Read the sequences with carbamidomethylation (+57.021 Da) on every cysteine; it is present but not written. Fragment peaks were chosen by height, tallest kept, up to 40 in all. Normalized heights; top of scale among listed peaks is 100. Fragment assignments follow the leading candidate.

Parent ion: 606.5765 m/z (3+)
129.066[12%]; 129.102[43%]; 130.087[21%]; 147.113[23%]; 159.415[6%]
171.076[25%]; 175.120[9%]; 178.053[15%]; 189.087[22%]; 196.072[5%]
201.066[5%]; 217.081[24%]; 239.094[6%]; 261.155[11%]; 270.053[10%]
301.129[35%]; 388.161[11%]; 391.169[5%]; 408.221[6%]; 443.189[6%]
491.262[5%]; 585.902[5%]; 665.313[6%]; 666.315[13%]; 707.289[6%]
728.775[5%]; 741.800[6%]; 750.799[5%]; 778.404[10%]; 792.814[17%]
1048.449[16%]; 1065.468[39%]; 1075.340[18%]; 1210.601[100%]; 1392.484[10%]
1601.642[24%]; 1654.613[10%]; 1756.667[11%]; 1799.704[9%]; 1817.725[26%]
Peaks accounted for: 147.11 y1 +K, 261.16 y2 +N, 408.22 y3 +F, 707.29 y11²⁺, 750.80 y12²⁺ +S, 1601.64 y13 +T, 217.08 b2 +TD, 1075.34 b9, 129.10 y1-H2O, 130.09 y1-NH3, 491.26 y4-H2O, 741.80 y12-H2O²⁺, 792.81 y13-NH3²⁺, 1392.48 b12-H2O, 189.09 a2, 1817.73 precursor
Candidate: TDTSHHDQDHPTFNK with a calcium ion in place of two protons (+37.947 Da) (unlocalised)
Chance of being right: 0.90
Taxon: Homo sapiens

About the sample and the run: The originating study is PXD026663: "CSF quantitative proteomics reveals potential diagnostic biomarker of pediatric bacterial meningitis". Source organism: Homo sapiens. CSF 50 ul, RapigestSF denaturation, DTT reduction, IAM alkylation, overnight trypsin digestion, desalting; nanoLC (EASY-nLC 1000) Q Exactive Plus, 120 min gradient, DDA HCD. Sample details: material: cerebrospinal fluid. Digestion was done with trypsin. Charge deconvolution was applied to those fragments whose charge was readable.